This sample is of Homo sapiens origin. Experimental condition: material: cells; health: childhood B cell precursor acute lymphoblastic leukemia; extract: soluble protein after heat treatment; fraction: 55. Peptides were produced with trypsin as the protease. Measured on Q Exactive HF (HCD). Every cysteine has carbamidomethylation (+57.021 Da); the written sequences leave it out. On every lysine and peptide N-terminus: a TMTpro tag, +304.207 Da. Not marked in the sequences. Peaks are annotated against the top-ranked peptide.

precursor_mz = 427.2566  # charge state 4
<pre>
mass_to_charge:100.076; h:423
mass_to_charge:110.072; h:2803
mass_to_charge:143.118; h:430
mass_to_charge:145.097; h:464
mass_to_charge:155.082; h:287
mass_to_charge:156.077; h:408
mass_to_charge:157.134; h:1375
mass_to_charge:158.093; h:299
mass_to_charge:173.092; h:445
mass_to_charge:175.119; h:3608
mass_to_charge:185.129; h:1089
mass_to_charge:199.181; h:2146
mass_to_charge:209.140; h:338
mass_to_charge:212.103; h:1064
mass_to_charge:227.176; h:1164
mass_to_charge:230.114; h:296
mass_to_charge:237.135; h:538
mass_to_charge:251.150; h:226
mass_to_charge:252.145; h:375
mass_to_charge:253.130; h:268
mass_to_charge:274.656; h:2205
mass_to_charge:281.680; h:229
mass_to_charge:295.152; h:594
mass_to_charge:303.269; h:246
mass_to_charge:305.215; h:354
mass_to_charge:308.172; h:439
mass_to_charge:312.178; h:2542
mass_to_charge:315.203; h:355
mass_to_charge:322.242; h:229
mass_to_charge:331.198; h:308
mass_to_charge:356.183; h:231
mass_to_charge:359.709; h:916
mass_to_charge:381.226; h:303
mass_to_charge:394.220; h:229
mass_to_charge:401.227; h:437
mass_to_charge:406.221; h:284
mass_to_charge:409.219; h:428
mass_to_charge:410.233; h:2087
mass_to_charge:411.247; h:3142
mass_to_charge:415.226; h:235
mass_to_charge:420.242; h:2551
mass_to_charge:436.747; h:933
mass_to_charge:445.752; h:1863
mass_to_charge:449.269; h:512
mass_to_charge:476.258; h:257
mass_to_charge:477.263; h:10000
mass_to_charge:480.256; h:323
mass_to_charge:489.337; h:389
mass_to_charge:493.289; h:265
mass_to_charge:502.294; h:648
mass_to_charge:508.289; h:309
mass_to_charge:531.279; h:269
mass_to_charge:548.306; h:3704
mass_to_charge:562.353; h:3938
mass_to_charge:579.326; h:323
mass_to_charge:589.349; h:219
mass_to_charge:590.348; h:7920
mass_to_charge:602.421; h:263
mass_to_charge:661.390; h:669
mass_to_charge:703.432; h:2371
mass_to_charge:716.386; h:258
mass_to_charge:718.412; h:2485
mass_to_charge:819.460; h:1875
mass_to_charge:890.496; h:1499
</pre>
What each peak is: 175.119: y1, 312.178: y2, 411.247: y3, 548.306: y4, 274.656: y4++, 661.390: y5, 331.198: y5++, 718.412: y6, 359.709: y6++, 819.460: y7, 410.233: y7++, 890.496: y8, 445.752: y8++, 502.294: y9++, 420.242: b1, 477.263: b2, 590.348: b3, 703.432: b4, 158.093: y1-NH3, 295.152: y2-NH3, 394.220: y3-NH3, 531.279: y4-NH3, 401.227: y7-H2O++, 436.747: y8-H2O++, 493.289: y9-H2O++, 449.269: a2, 562.353: a3, 145.097: int. AT-CO, 155.082: int. AT-H2O, 157.134: int. LA-CO, 173.092: int. AT, 185.129: int. LA, 199.181: int. IL-CO, 209.140: int. HV-CO, 212.103: int. ATG-H2O, 227.176: int. IL, 230.114: int. ATG, 237.135: int. HV, 251.150: int. LH, 308.172: int. GLH, 409.219: int. TGLH, 110.072: imm(H), 305.215: intact tag
Sequence: DGILLATGLHVHR (99%)
Elemental formula: C70[13C]7H129N21[15N]2O20
Monoisotopic mass: 1704.9960 Da
Mass error: +0.8 ppm
Explained intensity: 92%
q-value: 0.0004
Precursor neutral mass: 1704.997 Da
Stretches of unproven order: none